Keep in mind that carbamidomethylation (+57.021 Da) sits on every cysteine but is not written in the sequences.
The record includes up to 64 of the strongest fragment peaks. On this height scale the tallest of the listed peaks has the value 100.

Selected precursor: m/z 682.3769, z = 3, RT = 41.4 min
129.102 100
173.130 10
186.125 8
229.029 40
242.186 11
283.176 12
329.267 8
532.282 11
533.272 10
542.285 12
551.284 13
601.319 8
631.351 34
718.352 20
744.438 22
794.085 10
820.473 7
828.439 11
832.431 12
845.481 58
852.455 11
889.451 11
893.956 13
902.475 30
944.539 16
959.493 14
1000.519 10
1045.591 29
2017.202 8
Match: KITGCASPGKTVTIVVRGSN
Certainty: 0.90
Lower-ranked matches: none close
Elemental formula: C86H153N27O28S
Calculated mass: 2044.1099 Da
Mass error: -0.5 ppm
Bond coverage: 8 of 19
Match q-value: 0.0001
Source protein: T-complex protein 1 subunit delta (CCT4, P50991)
Residues: 375-394
Neutral mass: 2044.109 Da
Matched peaks: 532.28 is y5, 631.35 is y6, 744.44 is y7, 845.48 is y8, 944.54 is y9, 1045.59 is y10, 902.48 is y18 2+, 242.19 is b2, 718.35 is b7, 1000.52 is b10, 551.28 is b11 2+, 893.96 is y18-NH3 2+, 186.13 is int GK, 283.18 is int PGK

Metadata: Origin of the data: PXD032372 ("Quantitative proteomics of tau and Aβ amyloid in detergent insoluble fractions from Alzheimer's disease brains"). Species sampled: Homo sapiens. Recorded for this sample: material: frontal cortex; clinical group: Alzheimer's disease. Peptides were generated by digestion with Lys-N. The peptide ions were fragmented by HCD; the mass spectrometer was Orbitrap Eclipse.